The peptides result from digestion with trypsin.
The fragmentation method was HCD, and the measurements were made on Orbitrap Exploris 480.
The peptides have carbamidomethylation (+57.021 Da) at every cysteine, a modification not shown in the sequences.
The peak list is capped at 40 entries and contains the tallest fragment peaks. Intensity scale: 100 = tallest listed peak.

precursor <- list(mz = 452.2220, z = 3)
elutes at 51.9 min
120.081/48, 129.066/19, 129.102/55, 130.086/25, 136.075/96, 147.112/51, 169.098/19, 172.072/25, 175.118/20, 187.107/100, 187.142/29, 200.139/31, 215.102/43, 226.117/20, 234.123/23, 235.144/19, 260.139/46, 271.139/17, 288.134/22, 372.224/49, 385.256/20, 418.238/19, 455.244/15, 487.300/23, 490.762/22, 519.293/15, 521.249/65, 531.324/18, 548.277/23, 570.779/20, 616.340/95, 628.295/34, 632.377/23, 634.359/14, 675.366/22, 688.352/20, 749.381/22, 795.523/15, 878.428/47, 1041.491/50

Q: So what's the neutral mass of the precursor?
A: In daltons, 1353.644, from (m/z − 1.00728) × 3.

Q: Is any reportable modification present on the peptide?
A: No, none.

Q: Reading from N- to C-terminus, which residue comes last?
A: Lysine, symbol K.

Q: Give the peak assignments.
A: 129.102 y1-H2O, 130.086 y1-NH3, 136.075 immonium Y, 147.112 y1, 187.107 a2, 215.102 b2, 521.249 y8(2+), 570.779 y9(2+), 628.295 y10(2+), 634.359 y5, 749.381 y6, 878.428 y7, 1041.491 y8

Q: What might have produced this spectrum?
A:
1) VDVYEDKDMLK (99%)

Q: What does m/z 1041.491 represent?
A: The ion observed at m/z 1041.491 is y8. It represents the last 8 residues (YEDKDMLK), charge 1+.

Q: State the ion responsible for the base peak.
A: m/z 187.107 is due to a2, that is, the first 2 residues (VD), charge 1+, minus CO.

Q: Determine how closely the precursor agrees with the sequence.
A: Against the calculated m/z of 452.2235, the error is -3.3 ppm.

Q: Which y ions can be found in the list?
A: y1, y5, y6, y7, y8, y9 and y10.